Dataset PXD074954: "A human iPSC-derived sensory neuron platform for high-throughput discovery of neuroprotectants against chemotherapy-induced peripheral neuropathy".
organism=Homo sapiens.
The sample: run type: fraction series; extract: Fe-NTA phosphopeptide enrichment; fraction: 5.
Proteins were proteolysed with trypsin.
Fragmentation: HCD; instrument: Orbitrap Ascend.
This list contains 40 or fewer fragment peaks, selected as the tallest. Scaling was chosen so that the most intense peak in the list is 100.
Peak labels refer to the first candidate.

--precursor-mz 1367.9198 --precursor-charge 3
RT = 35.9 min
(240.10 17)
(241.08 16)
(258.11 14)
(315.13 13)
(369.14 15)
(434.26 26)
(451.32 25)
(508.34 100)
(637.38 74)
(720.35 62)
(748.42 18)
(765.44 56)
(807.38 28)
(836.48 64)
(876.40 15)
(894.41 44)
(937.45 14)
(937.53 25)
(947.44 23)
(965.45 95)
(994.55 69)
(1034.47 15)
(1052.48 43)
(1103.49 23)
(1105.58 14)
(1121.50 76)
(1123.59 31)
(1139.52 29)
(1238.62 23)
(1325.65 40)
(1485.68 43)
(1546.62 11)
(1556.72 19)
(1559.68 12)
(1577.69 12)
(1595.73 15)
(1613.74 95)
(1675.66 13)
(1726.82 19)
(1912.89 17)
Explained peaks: y1 at 451.32; y2 at 508.34; y3 at 637.38; y4 at 765.44; y5 at 836.48; y6 at 937.53; y7 at 994.55; y8 at 1123.59; y9 at 1238.62; y10 at 1325.65; y11 at 1485.68; y12 at 1556.72; y13 at 1613.74; y14 at 1726.82; y16 at 1912.89; b1 at 434.26; b5 at 720.35; b6 at 807.38; b7 at 894.41; b8 at 965.45; b9 at 1052.48; b10 at 1139.52; b13 at 1546.62; b14 at 1675.66; y4-NH3 at 748.42; y8-H2O at 1105.58; y13-H2O at 1595.73; b7-H2O at 876.40; b8-H2O at 947.44; b9-H2O at 1034.47; b10-H2O at 1121.50; b14-H3PO4 at 1577.69; a8 at 937.45; internal EQ-H2O at 240.10; internal EQ at 258.11; internal EQG at 315.13
Rank 1: (+304.21)-EGGGDSSASSPT(+79.97)EEEQEQGEIGAC(+57.02)SDEGTAQEGK(+304.21)
ID confidence: 0.75
Alternative assignments: (+304.21)-EGGGDSSASS(+79.97)PTEEEQEQGEIGAC(+57.02)SDEGTAQEGK(+304.21) - 0.25
From protein: MARCKS-related protein (MARCKSL1, P49006)
Location: 111-144
Observed mass: 4100.738 Da